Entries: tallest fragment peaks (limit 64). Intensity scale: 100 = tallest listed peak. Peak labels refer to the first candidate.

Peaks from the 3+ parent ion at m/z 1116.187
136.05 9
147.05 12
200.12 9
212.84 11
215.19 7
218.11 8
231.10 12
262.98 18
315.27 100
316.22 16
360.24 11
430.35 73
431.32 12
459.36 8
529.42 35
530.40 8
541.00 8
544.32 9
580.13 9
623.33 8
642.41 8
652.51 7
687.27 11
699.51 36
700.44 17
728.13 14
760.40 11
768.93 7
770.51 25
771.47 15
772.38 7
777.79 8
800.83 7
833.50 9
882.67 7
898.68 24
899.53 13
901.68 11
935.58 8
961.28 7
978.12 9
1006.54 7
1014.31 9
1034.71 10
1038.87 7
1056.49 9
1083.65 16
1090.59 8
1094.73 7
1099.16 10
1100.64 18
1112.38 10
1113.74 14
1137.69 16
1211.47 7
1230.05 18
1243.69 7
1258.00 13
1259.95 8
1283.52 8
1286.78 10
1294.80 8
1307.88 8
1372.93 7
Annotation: 136.05 [immonium Y], 147.05 [y1], 200.12 [y2-H2O], 215.19 [b2], 218.11 [y2], 315.27 [y3], 430.35 [y4], 431.32 [y4 13C], 529.42 [y5], 530.40 [y5 13C], 580.13 [y11(2+)], 642.41 [y6], 687.27 [b7 or y13(2+)], 699.51 [y7], 700.44 [y7 13C], 760.40 [a8], 770.51 [y8], 771.47 [y8 13C], 777.79 [b15(2+)], 898.68 [y9], 899.53 [y9 13C], 935.58 [b9], 1372.93 [y13]
Plausible peptides:
- ITDNGGETFGFNAQTEEYVDM(ox)IQAGIVDPAK (high, 90%)
Molecular formula: C145H220N36O53S | Bond coverage: 14 of 30 | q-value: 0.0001 | Order taken from the database: I1-T2, D3-F9, G10-T15, E16-Y18, V19-D20, M21-I22

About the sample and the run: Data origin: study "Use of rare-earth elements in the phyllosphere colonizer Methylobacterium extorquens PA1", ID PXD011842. Species sampled: Methylorubrum extorquens PA1. Sample details: strain: PA1; material: bacterial cells. Protein cleavage by trypsin. Peptides were fragmented with HCD and the spectra were recorded on Orbitrap Fusion. Expect fragment mass errors of up to 0.5 m/z.